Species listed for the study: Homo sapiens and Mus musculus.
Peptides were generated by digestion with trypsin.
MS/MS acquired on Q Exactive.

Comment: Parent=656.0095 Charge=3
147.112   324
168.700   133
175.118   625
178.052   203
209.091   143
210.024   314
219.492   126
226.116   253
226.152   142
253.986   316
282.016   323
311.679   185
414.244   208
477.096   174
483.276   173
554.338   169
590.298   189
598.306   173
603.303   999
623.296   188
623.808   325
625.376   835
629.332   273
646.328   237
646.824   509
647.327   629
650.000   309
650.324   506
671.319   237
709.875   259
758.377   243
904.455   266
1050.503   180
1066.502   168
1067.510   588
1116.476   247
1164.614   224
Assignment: IRNVAAPKDNEESQAAPR
Est. probability: 0.90
Next best: none close
PTMs: none
Molecular formula: C81H136N28O29
Monoisotopic mass: 1965.0028 Da
Backbone bonds with an ion: 8 of 17
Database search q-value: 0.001
From protein: Isoform 3 of Tudor domain-containing protein 3 (TDRD3, Q9H7E2-3)
Taxon: Homo sapiens
Peak identities: 175.118 [y1], 414.244 [y4], 483.276 [b9++], 554.338 [b5], 625.376 [b6], 629.332 [y6], 650.000 [precursor-H2O+++], 650.324 [precursor-NH3+++], 671.319 [y12++], 758.377 [y7], 1116.476 [y10]